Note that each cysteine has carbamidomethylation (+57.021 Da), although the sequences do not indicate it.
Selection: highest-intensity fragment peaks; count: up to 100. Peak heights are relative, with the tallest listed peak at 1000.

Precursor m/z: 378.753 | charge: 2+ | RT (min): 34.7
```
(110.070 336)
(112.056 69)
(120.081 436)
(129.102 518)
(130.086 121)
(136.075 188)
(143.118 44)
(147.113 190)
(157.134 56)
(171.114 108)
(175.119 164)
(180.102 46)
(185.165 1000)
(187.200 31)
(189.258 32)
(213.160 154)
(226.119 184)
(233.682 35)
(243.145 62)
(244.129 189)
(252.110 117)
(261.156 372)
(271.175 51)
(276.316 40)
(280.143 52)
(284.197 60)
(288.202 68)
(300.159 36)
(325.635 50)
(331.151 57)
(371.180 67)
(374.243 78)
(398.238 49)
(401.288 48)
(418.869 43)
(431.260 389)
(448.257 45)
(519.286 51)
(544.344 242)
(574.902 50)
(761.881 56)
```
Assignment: IVIGLNK
Assignment confidence: fair
Alternative assignments: LVIGLNK - speculative
Mass alone cannot separate the I and L versions.
Measured neutral mass: 755.491 Da
Ions assigned (top candidate): 129.102 y1-H2O; 130.086 y1-NH3; 143.118 int(IG-CO); 147.113 y1; 171.114 int(IG); 185.165 a2; 213.160 b2; 243.145 y2-H2O; 244.129 y2-NH3; 261.156 y2; 284.197 int(IGL); 374.243 y3; 398.238 int(IGLN); 431.260 y4; 544.344 y5

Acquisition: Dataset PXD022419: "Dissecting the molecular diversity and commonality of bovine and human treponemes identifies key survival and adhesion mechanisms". Conditions of this sample: organism: Treponema pedis; material: cell pellet. The sample was digested using trypsin. The mass spectrometer was Q Exactive.